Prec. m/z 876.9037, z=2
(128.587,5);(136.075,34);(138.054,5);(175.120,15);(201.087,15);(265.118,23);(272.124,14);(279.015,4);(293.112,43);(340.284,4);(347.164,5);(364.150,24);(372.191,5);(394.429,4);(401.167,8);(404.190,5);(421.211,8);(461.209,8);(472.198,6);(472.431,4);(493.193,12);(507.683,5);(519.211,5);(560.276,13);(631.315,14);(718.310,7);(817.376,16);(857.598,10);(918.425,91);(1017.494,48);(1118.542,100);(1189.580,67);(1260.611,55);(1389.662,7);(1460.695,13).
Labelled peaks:
mz,ion
175.12,y1 +R
347.16,y3 +GD
461.21,y4 +N
560.28,y5 +V
631.32,y6 +A
817.38,y7 +E[Carbamidomethyl]
918.43,y8 +T
1017.49,y9 +V
1118.54,y10 +T
1189.58,y11 +A
1260.61,y12 +A
1389.66,y13 +E
1460.70,y14 +A
293.11,b2 +YE
364.15,b3 +A
493.19,b4 +E
718.31,b7-H2O
265.12,a2
201.09,EA internal
272.12,AEA internal
401.17,EAEA internal
136.08,Imm-Y
Rank 1: YEAEAATVTE[Carbamidomethyl]AVNGDR (0.75)

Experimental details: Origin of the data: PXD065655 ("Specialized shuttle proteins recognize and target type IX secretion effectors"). Sample source (organism): Flavobacterium johnsoniae. Sample conditions: strain: CJ1827 (streptomycin-resistant derivative of ATCC 17061); material: cell lysate; medium: Casitone Yeast Extract (CYE); extract: anti-GFP co-immunoprecipitation after DSSO cross-linking. For digestion, trypsin was used. Source instrument: Q Exactive Plus. Processing: isotope clusters collapsed and converted to charge 1; other peaks left as measured.